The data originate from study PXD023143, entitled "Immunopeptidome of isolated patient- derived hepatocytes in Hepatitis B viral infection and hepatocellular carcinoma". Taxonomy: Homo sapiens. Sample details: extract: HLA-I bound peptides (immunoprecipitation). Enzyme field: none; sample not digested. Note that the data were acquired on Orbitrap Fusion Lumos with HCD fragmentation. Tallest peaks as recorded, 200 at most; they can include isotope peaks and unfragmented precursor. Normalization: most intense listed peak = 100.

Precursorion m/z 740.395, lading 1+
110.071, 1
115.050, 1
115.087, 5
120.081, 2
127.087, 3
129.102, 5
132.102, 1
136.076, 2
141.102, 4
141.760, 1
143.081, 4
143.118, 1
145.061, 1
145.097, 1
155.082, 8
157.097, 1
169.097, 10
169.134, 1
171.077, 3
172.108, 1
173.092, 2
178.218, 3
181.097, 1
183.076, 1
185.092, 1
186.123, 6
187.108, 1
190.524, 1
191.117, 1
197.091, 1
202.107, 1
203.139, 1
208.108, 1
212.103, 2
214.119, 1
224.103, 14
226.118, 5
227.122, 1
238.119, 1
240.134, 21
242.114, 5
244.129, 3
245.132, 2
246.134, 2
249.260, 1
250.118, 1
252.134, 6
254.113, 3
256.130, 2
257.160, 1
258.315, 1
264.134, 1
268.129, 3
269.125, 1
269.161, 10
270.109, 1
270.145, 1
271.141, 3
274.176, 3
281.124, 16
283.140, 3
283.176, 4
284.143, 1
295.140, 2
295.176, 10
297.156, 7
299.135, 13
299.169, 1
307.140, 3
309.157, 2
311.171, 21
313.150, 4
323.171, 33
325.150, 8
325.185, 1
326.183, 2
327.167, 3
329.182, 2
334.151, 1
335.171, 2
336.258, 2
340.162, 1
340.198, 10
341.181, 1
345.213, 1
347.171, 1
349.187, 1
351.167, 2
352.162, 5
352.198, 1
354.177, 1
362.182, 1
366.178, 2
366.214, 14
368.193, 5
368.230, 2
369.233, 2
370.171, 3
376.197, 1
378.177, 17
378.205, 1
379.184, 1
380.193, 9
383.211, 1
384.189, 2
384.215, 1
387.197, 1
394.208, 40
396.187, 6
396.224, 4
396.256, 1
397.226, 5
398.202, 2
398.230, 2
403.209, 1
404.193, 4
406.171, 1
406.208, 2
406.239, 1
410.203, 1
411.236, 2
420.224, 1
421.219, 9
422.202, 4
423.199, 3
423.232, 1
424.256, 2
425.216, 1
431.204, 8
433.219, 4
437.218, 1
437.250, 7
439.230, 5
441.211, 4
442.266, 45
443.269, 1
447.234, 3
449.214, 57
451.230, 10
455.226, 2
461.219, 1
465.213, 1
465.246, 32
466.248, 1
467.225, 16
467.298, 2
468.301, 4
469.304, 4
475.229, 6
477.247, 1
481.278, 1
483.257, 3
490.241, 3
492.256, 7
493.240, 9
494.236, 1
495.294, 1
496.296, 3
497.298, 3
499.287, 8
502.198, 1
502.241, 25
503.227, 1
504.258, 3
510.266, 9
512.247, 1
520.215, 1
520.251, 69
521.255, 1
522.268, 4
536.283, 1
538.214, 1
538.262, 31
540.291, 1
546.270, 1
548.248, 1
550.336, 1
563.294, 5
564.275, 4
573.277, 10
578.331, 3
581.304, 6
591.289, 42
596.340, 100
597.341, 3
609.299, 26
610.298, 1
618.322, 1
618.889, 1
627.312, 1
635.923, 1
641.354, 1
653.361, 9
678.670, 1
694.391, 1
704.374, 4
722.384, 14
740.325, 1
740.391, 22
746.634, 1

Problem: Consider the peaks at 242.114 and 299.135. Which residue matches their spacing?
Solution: The observed gap, 57.021, agrees with the residue mass of glycine (G), 57.021.

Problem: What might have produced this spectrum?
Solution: SGPGPAAAL [0.95]

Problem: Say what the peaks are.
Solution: 132.102 is y_1, 203.139 is y_2, 274.176 is y_3, 345.213 is y_4, 442.266 is y_5, 499.287 is y_6, 596.340 is y_7, 653.361 is y_8, 145.061 is b_2, 242.114 is b_3, 299.135 is b_4, 396.187 is b_5, 467.225 is b_6, 538.262 is b_7, 609.299 is b_8, 281.124 is b_4-H2O, 378.177 is b_5-H2O, 449.214 is b_6-H2O, 520.251 is b_7-H2O, 591.289 is b_8-H2O, 214.119 is a_3, 271.141 is a_4, 368.193 is a_5, 439.230 is a_6, 510.266 is a_7, 581.304 is a_8, 722.384 is precursor-H2O, 740.391 is precursor, 115.087 is int. AA-CO, 127.087 is int. GP-CO, 141.102 is int. PA-CO, 143.081 is int. AA, 155.082 is int. GP, 169.097 is int. PA, 212.103 is int. GPG, 226.118 is int. GPA, 240.134 is int. PAA, 252.134 is int. PGP, 297.156 is int. GPAA, 309.157 is int. GPGP, 311.171 is int. PAAA, 323.171 is int. PGPA, 394.208 is int. PGPAA, 465.246 is int. PGPAAA, 227.122 is int. GPA 13C, 379.184 is b_5-H2O 13C, 443.269 is y_5 13C, 466.248 is int. PGPAAA 13C, 521.255 is b_7-H2O 13C, 597.341 is y_7 13C, 610.298 is b_8 13C

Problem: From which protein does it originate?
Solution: Hypermethylated in cancer 1 protein (HIC1, Q14526), residues 221 to 229.

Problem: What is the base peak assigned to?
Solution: The ion observed at m/z 596.340 is y_7. It represents the last 7 residues (PGPAAAL), charge 1+.

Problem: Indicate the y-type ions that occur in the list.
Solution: y1, y2, y3, y4, y5, y6, y7 and y8.